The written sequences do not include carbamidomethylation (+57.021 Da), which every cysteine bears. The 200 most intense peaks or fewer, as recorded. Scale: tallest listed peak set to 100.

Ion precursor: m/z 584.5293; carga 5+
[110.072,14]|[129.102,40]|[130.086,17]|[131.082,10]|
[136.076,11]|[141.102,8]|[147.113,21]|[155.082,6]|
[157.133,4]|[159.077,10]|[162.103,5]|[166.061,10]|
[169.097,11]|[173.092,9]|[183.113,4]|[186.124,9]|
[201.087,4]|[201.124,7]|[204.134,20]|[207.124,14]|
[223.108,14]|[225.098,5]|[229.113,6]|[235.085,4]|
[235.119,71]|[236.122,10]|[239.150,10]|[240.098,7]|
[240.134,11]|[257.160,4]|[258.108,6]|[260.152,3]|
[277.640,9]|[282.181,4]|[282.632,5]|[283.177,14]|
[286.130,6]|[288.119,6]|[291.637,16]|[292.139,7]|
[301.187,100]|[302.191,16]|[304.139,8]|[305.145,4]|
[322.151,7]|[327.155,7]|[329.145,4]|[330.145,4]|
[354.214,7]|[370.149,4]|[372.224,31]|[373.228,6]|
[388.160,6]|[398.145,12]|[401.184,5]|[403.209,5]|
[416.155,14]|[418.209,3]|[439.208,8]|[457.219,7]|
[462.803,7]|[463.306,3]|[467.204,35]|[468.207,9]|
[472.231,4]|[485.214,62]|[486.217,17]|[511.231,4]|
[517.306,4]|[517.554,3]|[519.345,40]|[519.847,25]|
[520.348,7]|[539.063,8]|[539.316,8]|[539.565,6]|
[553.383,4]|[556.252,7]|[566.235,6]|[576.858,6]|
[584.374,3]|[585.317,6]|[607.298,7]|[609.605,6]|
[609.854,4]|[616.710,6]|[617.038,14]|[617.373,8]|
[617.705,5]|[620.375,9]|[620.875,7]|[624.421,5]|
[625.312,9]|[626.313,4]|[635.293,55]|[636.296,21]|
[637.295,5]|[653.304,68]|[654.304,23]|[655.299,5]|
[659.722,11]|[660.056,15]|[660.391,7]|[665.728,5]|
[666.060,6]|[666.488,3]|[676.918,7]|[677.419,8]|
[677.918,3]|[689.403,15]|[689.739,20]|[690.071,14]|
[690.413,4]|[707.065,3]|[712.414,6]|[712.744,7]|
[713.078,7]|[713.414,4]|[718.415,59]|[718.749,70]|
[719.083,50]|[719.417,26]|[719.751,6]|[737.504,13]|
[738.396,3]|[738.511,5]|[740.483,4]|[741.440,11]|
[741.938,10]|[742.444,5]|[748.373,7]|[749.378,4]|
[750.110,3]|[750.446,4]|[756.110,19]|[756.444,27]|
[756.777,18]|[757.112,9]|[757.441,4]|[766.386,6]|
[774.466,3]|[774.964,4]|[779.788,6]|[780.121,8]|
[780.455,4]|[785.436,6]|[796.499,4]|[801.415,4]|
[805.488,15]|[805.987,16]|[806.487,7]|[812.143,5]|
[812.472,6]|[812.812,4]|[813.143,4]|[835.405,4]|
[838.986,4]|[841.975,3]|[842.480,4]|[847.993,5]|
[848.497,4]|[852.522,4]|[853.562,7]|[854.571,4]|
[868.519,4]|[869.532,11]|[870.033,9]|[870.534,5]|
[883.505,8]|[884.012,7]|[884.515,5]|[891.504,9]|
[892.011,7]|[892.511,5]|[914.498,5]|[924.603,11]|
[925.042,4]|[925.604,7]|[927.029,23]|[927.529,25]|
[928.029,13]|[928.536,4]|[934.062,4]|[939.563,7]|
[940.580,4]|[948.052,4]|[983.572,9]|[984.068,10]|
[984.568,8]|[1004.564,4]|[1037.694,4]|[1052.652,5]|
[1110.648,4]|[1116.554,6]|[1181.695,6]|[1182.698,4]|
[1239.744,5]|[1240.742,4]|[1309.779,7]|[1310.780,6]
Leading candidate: PHSYPALSAEQKKELSDIALRIVAPGK 98%
PTMs: none | Elemental formula: C131H216N36O39 | Theoretical neutral mass: 2917.6025 Da | Explained intensity: 71% | Bonds covered: 22 of 26 | Organism: Homo sapiens | Precursor neutral mass: 2917.610 Da | Order taken from the database: P1-H2, E10-Q11, R21-V23
Peak identities: imm(H) at 110.072; y1-H2O at 129.102; y1-NH3 at 130.086; internal-SA-CO at 131.082; imm(Y) at 136.076; internal-PA-CO at 141.102; y1 at 147.113; internal-PG at 155.082; internal-SA at 159.077; internal-PA at 169.097; internal-AE-CO at 173.092; internal-LS-H2O at 183.113; y2-H2O at 186.124; internal-AE at 201.087; internal-LS at 201.124; y2 at 204.134; a2 at 207.124; internal-HS at 225.098; b2 at 235.119; b2 isotope at 236.122; internal-EQ-H2O at 240.098; internal-QK at 257.160; internal-EQ at 258.108; internal-PAL at 282.181; b5-H2O++ at 282.632; y3-H2O at 283.177; internal-SAE at 288.119; b5++ at 291.637; b5++ isotope at 292.139; y3 at 301.187; y3 isotope at 302.191; b3-H2O at 304.139; b3 at 322.151; b6++ at 327.155; internal-AEQ at 329.145; y4-H2O at 354.214; internal-HSY-H2O at 370.149; y4 at 372.224; y4 isotope at 373.228; internal-HSY at 388.160; b8-H2O++ at 418.209; a4 at 457.219; y9++ at 462.803; y9++ isotope at 463.306; b4-H2O at 467.204; b4-H2O isotope at 468.207; b4 at 485.214; b4 isotope at 486.217; y10++ at 519.345; y10++ isotope at 519.847; y10++ 2nd isotope at 520.348; y11++ at 576.858; y12++ at 620.375; y12++ isotope at 620.875; a6 at 625.312; a6 isotope at 626.313; b6-H2O at 635.293; b6-H2O isotope at 636.296; b6-H2O 2nd isotope at 637.295; b6 at 653.304; b6 isotope at 654.304; y18+++ at 665.728; y18+++ isotope at 666.060; y13++ at 676.918; y13++ isotope at 677.419; y13++ 2nd isotope at 677.918; y19+++ at 689.403; y19+++ isotope at 689.739; y19+++ 2nd isotope at 690.071; y20+++ at 718.415; y20+++ isotope at 718.749; y20+++ 2nd isotope at 719.083; y20+++ 3rd isotope at 719.417; a7 at 738.396; y7 at 740.483; y14++ at 741.440; y14++ isotope at 741.938; y14++ 2nd isotope at 742.444; b7-H2O at 748.373; b7-H2O isotope at 749.378; y21+++ at 756.110; y21+++ isotope at 756.444; y21+++ 2nd isotope at 756.777; y21+++ 3rd isotope at 757.112; b7 at 766.386; y22+++ at 779.788; y22+++ isotope at 780.121; y22+++ 2nd isotope at 780.455; y15++ at 805.488; y15++ isotope at 805.987; y15++ 2nd isotope at 806.487; y23+++ at 812.143; y23+++ isotope at 812.472; y23+++ 2nd isotope at 812.812; y23+++ 3rd isotope at 813.143; b8-H2O at 835.405; y8 at 853.562; y8 isotope at 854.571; y16++ at 869.532; y16++ isotope at 870.033; y16++ 2nd isotope at 870.534; y9 at 924.603; y17-NH3++ at 925.042; y9 isotope at 925.604; y12 at 1239.744; y12 isotope at 1240.742

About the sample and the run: The sample under study is from Homo sapiens. The sample was digested using trypsin. The peptide ions were fragmented by HCD.